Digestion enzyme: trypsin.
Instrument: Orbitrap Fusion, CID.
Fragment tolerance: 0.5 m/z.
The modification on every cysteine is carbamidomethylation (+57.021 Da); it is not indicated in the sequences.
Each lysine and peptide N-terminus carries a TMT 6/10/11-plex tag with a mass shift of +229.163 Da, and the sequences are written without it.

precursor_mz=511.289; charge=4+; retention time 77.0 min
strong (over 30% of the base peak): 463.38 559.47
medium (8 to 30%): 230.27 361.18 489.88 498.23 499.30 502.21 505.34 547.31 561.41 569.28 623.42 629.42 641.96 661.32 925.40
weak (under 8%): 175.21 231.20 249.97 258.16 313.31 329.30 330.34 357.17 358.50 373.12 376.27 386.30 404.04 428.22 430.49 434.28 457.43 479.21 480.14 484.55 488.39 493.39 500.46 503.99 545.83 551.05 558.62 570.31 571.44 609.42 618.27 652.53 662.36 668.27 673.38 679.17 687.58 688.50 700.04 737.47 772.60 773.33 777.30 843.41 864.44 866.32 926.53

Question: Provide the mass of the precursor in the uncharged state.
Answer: 2041.127 Da. Working: subtract the proton mass 1.00728 from the m/z, then multiply by 4.

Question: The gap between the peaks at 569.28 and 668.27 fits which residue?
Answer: The gap amounts to 98.99; the matching residue is valine (V) at residue mass 99.07.

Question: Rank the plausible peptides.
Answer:
* FGLNVKPCVAHADR 99%

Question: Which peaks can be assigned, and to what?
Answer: b6^2+ at 559.47 | y8^2+ at 463.38 | b4 at 661.32 | y8 at 925.40 | y4 at 498.23 | b13^3+ at 623.42 | y9^2+ at 641.96 | y5 at 569.28 | b3 at 547.31 | b11^3+ at 561.41 | y3 at 361.18 | y8 iso1 at 926.53 | b2 at 434.28 | b9^2+ at 737.47 | y6 at 668.27 | y5 iso1 at 570.31 | y1 at 175.21 | b4 iso1 at 662.36

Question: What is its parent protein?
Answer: von Willebrand factor type A domain (PAPYR_1358, A0ABQ8USR7), residues 14 to 27.

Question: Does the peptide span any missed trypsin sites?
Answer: No missed sites.

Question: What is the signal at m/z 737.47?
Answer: The annotation at m/z 737.47 is b9^2+, which stands for the first 9 residues (FGLNVKPCV), charge 2+.